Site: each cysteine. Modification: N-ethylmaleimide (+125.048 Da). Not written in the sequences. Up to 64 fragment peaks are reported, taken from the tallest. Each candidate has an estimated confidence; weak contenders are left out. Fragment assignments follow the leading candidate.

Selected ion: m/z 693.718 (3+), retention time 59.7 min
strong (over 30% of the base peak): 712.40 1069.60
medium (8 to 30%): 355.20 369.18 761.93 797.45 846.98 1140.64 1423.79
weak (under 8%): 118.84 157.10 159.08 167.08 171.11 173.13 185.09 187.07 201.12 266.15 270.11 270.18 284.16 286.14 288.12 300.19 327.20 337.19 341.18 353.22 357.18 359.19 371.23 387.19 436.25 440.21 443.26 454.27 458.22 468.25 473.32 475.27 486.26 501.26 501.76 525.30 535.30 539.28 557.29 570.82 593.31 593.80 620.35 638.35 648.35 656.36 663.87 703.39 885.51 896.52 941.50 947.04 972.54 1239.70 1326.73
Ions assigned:
473.32 y(4)+
885.51 y(8)+
443.26 y(8)++
972.54 y(9)+ +S
1069.60 y(10)+ +P
535.30 y(10)++
1140.64 y(11)+ +A
570.82 y(11)++
1239.70 y(12)+ +V
620.35 y(12)++
1326.73 y(13)+ +S
663.87 y(13)++
1423.79 y(14)+ +P
712.40 y(14)++
761.93 y(15)++ +V
797.45 y(16)++ +A
846.98 y(17)++ +V
896.52 y(18)++ +V
947.04 y(19)++ +T
187.07 b(2)+ +GE
288.12 b(3)+ +T
387.19 b(4)+ +V
486.26 b(5)+ +V
557.29 b(6)+ +A
656.36 b(7)+ +V
703.39 y(14)-H2O++
270.11 b(3)-H2O+
369.18 b(4)-H2O+
468.25 b(5)-H2O+
539.28 b(6)-H2O+
638.35 b(7)-H2O+
159.08 a(2)+
359.19 a(4)+
157.10 int(PS-CO)
167.08 int(PS-H2O)
171.11 int(VA)
173.13 int(TV-CO)
185.09 int(PS)
201.12 int(TV)
266.15 int(VPS-H2O)
270.18 int(VVA)
284.16 int(VPS)
286.14 int(VEG)
300.19 int(TVV)
355.20 int(AVPS)
371.23 int(TVVA)
Proposed sequence: GETVVAVPSVAPSPSVEGLRK 0.99
Modified residues: none
Elemental formula: C91H155N25O30
Calculated mass: 2078.1372 Da
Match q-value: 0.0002
Neutral mass: 2078.132 Da

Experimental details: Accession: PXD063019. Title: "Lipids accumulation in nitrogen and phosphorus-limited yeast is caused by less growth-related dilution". The study's record names Yarrowia lipolytica and Rhodotorula toruloides. The study tests whether lipid accumulation in nitrogen- or phosphorus-limited oleaginous yeasts comes from higher lipid biosynthetic flux or from less dilution by growth, using 13C-glucose tracing and quantitative proteomics in Rhodotorula toruloides and Yarrowia lipolytica. These runs are label-free, absolute-quantification proteomics of R. toruloides lysate spiked with the UPS2 standard and fractionated by reverse-phase HPLC. Experimental condition: strain: IFO0880; material: cells; method: label-free data-dependent acquisition, Orbitrap Fusion Lumos. The protease used was trypsin. Which fragmentation method? HCD.